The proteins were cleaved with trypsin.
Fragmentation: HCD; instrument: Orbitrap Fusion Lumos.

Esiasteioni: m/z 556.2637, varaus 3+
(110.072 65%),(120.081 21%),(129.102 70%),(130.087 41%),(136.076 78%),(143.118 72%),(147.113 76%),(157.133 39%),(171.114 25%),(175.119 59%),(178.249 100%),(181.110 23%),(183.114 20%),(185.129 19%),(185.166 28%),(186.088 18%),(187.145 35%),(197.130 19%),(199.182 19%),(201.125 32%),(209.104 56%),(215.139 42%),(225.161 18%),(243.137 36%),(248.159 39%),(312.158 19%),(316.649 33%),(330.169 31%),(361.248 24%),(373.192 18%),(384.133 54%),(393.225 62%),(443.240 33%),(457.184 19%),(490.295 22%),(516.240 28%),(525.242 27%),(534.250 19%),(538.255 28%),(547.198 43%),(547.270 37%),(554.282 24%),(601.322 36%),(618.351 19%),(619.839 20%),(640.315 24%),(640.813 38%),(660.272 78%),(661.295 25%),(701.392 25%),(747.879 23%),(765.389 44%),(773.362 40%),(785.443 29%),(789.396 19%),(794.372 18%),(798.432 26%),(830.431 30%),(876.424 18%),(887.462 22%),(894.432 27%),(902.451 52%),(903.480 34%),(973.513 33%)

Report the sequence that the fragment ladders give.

The precursor sits at m/z 556.2637 with charge 3+, so the neutral mass is 1665.769 Da.

y ions read from the C-terminal end; the starting point is water plus a proton (19.018):
y1 147.113: +128.095 = K
y2 248.159: +101.046 = T
y3 361.248: +113.089 = L/I
y4 490.295: +129.047 = E
y5 618.351: +128.056 = Q
y6 765.389: +147.038 = M(+15.99)
y7 894.432: +129.043 = E
Step from the last y ion to MH+: 772.34 = a gap, left open

Starting from a proton (1.007), the b series reads from the N-terminus:
b 384.133: +383.126 = a gap, left open
b 547.198: +163.065 = Y
b 660.272: +113.074 = L/I
b 773.362: +113.090 = L/I

Putting the steps together: [383.126 Da]YLLEM(ox)QELTK. This is not a full sequence. Mass does not tell L from I, so L stands for either.

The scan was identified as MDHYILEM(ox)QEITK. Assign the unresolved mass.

The gap of 383.126 is MDH, calculated 383.126.
The whole peptide comes to 1665.774 Da, against 1665.769 measured.

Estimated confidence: confident, 99%
Annotated peaks: {"Imm-H": 110.072, "y1-H2O+": 129.102, "y1-NH3+": 130.087, "Imm-Y": 136.076, "y1+": 147.113, "y2+": 248.159, "y3+": 361.248, "b3+": 384.133, "y4+": 490.295, "b4+": 547.198, "y5-NH3+": 601.322, "y5+": 618.351, "b5+": 660.272, "y6+": 765.389, "b6+": 773.362, "y7-CH4SO+": 830.431, "y7-H2O+": 876.424, "y7+": 894.432}